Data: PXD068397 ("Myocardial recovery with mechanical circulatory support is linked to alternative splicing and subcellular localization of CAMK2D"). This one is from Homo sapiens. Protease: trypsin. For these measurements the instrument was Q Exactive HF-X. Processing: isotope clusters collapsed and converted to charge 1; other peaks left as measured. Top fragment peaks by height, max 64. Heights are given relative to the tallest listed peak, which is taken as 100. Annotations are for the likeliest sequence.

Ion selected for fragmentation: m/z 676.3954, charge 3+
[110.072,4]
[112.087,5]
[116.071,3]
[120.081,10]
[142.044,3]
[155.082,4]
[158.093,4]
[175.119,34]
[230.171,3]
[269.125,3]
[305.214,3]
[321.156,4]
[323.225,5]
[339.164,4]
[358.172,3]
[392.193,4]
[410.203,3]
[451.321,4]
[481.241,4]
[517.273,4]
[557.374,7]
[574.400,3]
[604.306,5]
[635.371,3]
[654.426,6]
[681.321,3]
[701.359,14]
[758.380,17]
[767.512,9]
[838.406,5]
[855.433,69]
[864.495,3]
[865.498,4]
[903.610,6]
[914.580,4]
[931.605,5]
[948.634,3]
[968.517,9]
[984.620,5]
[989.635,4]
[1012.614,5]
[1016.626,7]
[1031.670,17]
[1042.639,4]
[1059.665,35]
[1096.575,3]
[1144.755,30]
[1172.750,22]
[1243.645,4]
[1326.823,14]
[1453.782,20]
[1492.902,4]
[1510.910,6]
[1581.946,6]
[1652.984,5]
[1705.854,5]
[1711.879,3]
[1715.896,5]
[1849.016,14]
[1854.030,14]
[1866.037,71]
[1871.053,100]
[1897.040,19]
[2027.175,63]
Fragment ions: 855.43 is y9+; 2027.18 is precursor+; 1059.67 is b6+; 175.12 is y1+; 1144.76 is a7+; 1172.75 is b7+; 1453.78 is y14+; 1031.67 is a6+; 758.38 is y8+; 1326.82 is b9+; 701.36 is y7+; 120.08 is Imm-F; 767.51 is b4-NH3+; 968.52 is y10+; 557.37 is b2-NH3+; 1510.91 is b11+; 1581.95 is b12+; 654.43 is b3-NH3+; 903.61 is a5+; 838.41 is y9-NH3+; 931.61 is b5+; 1652.98 is b13+; 604.31 is y6+; 112.09 is Imm-R-NH3; 155.08 is int. PG; 914.58 is b5-NH3+; 517.27 is y5+; 1042.64 is b6-NH3+; 158.09 is y1-NH3+; 1243.65 is y12+; 1492.90 is b11-H2O+; 339.16 is int. PGPS; 481.24 is int. PGPSAA; 574.40 is b2+; 1096.58 is y11+; 305.21 is intact tag; 410.20 is int. PGPSA; 358.17 is y3-NH3+
What it could be:
  [+304.2071]-LRPLFQLPGPSAAAER: 99%
Formula: C86[13C]7H152N24[15N]2O24
Calculated monoisotopic mass: 2026.1648 Da
Explained intensity: 61%
Cleavages seen: 12 of 15
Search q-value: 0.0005
Protein's organism: Homo sapiens
Precursor neutral mass: 2026.164 Da
Stretches of unproven order: L1-R2, P3-L4, A14-E15